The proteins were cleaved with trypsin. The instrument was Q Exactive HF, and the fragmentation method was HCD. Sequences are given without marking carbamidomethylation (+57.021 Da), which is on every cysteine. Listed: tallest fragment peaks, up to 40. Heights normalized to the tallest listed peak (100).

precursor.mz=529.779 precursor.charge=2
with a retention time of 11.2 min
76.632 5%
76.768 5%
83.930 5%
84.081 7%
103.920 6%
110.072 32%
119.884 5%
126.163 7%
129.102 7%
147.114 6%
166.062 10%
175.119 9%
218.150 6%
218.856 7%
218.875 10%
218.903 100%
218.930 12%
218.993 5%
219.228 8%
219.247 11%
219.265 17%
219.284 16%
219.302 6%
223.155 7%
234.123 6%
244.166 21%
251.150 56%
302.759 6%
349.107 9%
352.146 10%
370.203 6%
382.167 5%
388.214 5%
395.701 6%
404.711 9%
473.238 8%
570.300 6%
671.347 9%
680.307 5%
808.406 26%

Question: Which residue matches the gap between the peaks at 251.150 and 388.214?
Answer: Observed difference: 137.064. Matching residue: histidine (H). Residue mass: 137.059.

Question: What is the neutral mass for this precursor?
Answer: The value is 1057.543 Da, the product of (m/z − 1.00728) and 2.

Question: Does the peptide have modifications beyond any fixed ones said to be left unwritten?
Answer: No, there is none to report.

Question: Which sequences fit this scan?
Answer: LHHTGGTHAK
ID confidence: high, 99%

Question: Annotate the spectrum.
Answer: 147.114 [y1], 218.150 [y2], 570.300 [y6], 671.347 [y7], 808.406 [y8], 404.711 [y8^2+], 473.238 [y9^2+], 251.150 [b2], 388.214 [b3], 129.102 [y1-18], 395.701 [y8-18^2+], 370.203 [b3-18], 223.155 [a2], 84.081 [immonium K-17], 110.072 [immonium H]

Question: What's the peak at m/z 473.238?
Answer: The identity of the m/z 473.238 peak is y9^2+: the last 9 residues (HHTGGTHAK), charge 2+.

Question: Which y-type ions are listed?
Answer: y1, y2, y6, y7, y8 and y9.

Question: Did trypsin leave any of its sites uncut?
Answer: The peptide contains none.